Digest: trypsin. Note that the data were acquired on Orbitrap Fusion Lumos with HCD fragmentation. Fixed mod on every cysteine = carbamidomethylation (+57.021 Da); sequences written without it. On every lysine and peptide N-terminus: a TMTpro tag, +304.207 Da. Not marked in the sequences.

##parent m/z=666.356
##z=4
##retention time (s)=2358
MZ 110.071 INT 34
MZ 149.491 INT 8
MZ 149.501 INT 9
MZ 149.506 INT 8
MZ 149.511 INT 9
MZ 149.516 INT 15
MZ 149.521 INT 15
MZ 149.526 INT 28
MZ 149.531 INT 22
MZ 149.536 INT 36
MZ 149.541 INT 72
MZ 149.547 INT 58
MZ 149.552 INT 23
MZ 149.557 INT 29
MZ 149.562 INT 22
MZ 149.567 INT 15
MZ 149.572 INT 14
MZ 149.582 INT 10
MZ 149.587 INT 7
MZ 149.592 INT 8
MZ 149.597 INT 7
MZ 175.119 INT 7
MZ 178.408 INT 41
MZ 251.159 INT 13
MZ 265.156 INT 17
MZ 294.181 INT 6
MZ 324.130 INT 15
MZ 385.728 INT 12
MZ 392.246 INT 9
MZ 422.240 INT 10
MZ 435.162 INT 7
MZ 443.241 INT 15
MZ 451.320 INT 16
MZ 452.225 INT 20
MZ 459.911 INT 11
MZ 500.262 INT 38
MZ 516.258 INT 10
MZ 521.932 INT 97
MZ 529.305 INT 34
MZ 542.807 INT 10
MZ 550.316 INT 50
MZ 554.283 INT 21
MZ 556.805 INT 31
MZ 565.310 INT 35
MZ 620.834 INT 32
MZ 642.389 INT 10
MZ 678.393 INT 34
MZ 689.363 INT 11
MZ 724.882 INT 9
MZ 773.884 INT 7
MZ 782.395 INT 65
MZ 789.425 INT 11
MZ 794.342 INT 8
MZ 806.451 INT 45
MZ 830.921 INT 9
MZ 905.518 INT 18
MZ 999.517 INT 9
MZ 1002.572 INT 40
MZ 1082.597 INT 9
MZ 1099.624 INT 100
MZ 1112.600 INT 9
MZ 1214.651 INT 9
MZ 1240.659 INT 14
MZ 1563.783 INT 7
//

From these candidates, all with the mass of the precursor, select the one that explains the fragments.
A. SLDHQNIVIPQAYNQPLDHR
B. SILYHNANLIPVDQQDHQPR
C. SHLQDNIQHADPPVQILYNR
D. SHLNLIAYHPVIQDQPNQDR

Option C: SHLQDNIQHADPPVQILYNR.

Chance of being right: 0.99
Peak identities: 175.119 y1+; 452.225 y3+; 565.310 y4+; 678.393 y5+; 806.451 y6+; 905.518 y7+; 1002.572 y8+; 1099.624 y9+; 550.316 y9++; 1214.651 y10+; 392.246 b1+; 529.305 b2+; 265.156 b2++; 642.389 b3+; 385.728 b4++; 443.241 b5++; 999.517 b6+; 500.262 b6++; 1112.600 b7+; 556.805 b7++; 1240.659 b8+; 620.834 b8++; 689.363 b9++; 459.911 b9+++; 724.882 b10++; 1563.783 b11+; 782.395 b11++; 521.932 b11+++; 830.921 b12++; 554.283 b12+++; 789.425 y6-NH3+; 1082.597 y9-NH3+; 773.884 b11-NH3++; 294.181 internal PPV; 324.130 internal HAD; 422.240 internal PPVQ; 110.071 imm(H)